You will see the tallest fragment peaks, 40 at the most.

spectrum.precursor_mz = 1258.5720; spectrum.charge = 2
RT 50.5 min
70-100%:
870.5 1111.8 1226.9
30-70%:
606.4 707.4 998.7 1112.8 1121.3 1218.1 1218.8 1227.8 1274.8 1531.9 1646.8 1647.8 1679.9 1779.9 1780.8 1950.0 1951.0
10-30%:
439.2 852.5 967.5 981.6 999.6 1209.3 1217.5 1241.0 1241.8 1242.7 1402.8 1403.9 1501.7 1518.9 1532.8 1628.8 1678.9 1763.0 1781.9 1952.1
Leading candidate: M[+15.9949]QYQGLTM[+15.9949]EQYLQYTGTTAEK
Chance of being right: 0.99
Alternatives: none in contention
Molecular formula: C108H166N26O39S2; Calculated monoisotopic mass: 2515.1247 Da; Mass error: +1.9 ppm; Bond coverage: 13 of 20; Source protein: Trigger factor (tig, A0A1M6FL79); Residues: 323-343; Organism: Butyrivibrio fibrisolvens; Residues the ladder does not order: M1-Q2, G5-L6, G16-K21
Assignments: y8 = 870.5; y10 = 1111.8; y15 = 1779.9; y15 isotope = 1780.8; y9 = 998.7; y10 isotope = 1112.8; y11 = 1274.8; y17 = 1950.0; y6 = 606.4; y7 = 707.4; y17 isotope = 1951.0; y19(2+) = 1121.3; b13 isotope = 1647.8; b13 = 1646.8; y13 = 1531.9; y9-NH3 = 981.6; y12 = 1402.8; b12 = 1518.9; y14 = 1678.9; b8-H2O = 967.5; y9 isotope = 999.6; b12-NH3 = 1501.7; y12 isotope = 1403.9; y8-H2O = 852.5; y13 isotope = 1532.8; b13-H2O = 1628.8; b3 = 439.2

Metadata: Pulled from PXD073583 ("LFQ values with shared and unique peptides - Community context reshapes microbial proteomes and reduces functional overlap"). Experimental condition: medium: YCFA medium. The proteins underwent trypsin digestion. Fragmentation method: CID. Fragment tolerance: 0.5 m/z.